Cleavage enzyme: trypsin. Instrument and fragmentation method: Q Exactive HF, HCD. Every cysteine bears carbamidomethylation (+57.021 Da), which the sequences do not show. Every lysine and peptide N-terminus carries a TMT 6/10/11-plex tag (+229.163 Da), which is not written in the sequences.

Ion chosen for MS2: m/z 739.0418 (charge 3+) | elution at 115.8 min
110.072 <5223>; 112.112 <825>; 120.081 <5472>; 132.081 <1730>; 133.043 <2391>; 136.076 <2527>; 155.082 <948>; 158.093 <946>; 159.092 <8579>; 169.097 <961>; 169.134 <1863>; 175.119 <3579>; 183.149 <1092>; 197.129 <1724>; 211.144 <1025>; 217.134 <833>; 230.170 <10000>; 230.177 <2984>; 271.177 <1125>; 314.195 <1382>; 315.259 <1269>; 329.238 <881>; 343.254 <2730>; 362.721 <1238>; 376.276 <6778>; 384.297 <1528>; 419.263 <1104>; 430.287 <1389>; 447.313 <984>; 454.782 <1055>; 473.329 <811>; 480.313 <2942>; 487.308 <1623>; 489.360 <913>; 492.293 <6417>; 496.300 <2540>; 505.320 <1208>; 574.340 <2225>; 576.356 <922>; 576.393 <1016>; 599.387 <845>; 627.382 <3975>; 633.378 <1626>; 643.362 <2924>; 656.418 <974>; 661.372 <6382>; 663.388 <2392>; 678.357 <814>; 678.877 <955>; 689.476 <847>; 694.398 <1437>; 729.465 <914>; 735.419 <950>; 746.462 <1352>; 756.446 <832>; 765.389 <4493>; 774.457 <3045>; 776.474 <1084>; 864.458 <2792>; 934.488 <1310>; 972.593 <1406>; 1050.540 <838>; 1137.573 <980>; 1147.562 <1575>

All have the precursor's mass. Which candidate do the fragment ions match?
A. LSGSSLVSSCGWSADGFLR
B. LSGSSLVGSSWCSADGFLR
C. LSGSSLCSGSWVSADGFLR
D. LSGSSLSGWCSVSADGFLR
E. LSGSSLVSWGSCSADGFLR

C (LSGSSLCSGSWVSADGFLR). Count the b and y ions that match: 10 for A, 10 for B, 14 for C, 11 for D and 10 for E.

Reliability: 0.99
Fragment ions:
230.170: whole tag
159.092: W immonium
492.293: y4
661.372: b5
120.081: F immonium
765.389: y7
175.119: y1
774.457: b6
643.362: b5-18
864.458: y8
343.254: b1
133.043: C(cam) immonium
574.340: b4
633.378: a5
487.308: b3
1147.562: b10-18
430.287: b2
746.462: a6
934.488: b7
315.259: a1
271.177: y2-17
1137.573: y10
158.093: y1-17
1050.540: y9
756.446: b6-18
678.357: y6
Likely interfering peptide: IHFPLATYAPVISAEK, charge 3, m/z 739.10; its peaks: y1 376.276, b2 480.313, y2 505.320, y3 576.356, b3 627.382, y4 663.388, y5 776.474, y7 972.593